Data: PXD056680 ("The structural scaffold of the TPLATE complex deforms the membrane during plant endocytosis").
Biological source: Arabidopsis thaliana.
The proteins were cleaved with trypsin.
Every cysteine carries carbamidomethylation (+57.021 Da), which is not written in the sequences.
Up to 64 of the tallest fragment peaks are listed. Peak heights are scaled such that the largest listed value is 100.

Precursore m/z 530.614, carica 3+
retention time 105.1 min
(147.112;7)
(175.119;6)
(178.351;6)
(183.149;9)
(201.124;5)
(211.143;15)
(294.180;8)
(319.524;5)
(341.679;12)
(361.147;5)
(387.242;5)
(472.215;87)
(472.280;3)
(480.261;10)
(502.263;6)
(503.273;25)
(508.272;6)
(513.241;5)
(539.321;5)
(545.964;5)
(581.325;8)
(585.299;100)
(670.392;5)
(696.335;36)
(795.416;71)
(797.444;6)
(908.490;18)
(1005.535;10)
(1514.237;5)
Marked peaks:
147.112: y1
294.180: y2
480.261: y3
696.335: y5
908.490: y7
1005.535: y8
503.273: y8++
472.215: b4
585.299: b5
341.679: b6++
795.416: prec++
183.149: int IP-CO
211.143: int IP
Likeliest peptide: RAEDIPLVSEWFK (prob. 99%)
Modified residues: none
Formula: C74H112N18O21
Calculated mass: 1588.8249 Da
Share of listed intensity explained: 83%
Cleavages seen: 7 of 12
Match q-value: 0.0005
Measured neutral mass: 1588.820 Da